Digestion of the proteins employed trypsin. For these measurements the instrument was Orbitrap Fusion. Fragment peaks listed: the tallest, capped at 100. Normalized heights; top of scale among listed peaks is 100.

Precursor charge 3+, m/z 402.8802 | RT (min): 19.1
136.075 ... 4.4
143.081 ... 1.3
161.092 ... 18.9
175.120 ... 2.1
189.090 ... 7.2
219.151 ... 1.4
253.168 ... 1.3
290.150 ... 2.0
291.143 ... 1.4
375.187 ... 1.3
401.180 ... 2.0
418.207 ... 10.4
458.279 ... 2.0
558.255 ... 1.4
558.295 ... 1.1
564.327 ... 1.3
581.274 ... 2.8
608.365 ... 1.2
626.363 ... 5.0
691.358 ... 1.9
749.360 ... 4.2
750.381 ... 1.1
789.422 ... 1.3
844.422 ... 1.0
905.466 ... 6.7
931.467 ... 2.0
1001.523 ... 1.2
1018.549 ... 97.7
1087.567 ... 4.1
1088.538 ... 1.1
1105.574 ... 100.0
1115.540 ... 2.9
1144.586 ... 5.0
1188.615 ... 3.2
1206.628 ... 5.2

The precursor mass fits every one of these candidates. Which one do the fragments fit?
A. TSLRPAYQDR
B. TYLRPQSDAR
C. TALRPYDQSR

A fits best. Matched b and y ions by option: 14 for A, 2 for B and 2 for C.

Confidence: near certain, 99%
Labelled peaks:
- y1, 175.120
- y2, 290.150
- y3, 418.207
- y4, 581.274
- y4^2, 291.143
- y6, 749.360
- y6^2, 375.187
- y7, 905.466
- y8, 1018.549
- y9, 1105.574
- b2, 189.090
- b4, 458.279
- b6, 626.363
- b7, 789.422
- y3-NH3, 401.180
- y8-NH3, 1001.523
- y9-H2O, 1087.567
- y9-NH3, 1088.538
- b6-H2O, 608.365
- a2, 161.092
- prec, 1206.628
- immonium Y, 136.075